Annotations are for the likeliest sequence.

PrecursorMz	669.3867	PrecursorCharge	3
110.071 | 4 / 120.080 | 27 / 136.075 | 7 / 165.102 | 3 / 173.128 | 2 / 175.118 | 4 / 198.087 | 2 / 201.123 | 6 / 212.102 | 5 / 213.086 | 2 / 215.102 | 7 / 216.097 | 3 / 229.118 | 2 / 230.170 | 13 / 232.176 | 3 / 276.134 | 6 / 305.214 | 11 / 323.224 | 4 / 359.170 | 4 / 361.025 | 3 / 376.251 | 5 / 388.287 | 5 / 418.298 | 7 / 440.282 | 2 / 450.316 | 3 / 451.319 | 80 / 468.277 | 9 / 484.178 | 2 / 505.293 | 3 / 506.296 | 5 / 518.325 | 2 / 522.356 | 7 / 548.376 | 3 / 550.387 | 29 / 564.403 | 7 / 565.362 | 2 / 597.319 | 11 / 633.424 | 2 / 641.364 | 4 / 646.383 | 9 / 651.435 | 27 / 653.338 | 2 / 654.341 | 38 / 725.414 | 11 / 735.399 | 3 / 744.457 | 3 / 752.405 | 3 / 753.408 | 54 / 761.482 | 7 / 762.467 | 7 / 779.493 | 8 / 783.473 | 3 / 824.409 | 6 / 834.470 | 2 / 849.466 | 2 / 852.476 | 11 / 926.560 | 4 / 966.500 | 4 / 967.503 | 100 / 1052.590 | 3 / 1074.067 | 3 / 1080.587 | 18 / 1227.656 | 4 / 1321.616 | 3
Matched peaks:
  120.08 imm. F
  136.08 imm. Y
  173.13 internal TV-CO
  201.12 internal TV
  215.10 internal VD
  229.12 internal DI
  276.13 internal FQ
  305.21 intact tag
  440.28 a1+
  451.32 y1+
  468.28 b1+
  550.39 y2+
  597.32 b2+
  633.42 y3-H2O+
  651.44 y3+
  654.34 b3+
  725.41 a4+
  735.40 b4-H2O+
  753.41 b4+
  761.48 y4-H2O+
  762.47 y4-NH3+
  779.49 y4+
  834.47 b5-H2O+
  852.48 b5+
  926.56 y5+
  967.50 b6+
  1052.59 a7+
  1080.59 b7+
  1227.66 b8+
What it could be:
- [TMTpro]-YEGVVDIFQTVK[TMTpro] [firm, 99%]
Modified residues: a TMTpro tag on the N-terminus and a TMTpro tag on K12
Precursor error: +0.1 ppm
Intensity explained: 78%
Measured neutral mass: 2005.138 Da

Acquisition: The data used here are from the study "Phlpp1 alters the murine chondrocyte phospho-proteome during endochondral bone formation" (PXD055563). This sample is of Mus musculus origin. Conditions of this sample: material: chondrocytes; extract: total protein (unenriched); fraction: 11. Enzyme used for proteolysis: trypsin. Instrument | Orbitrap Fusion Lumos.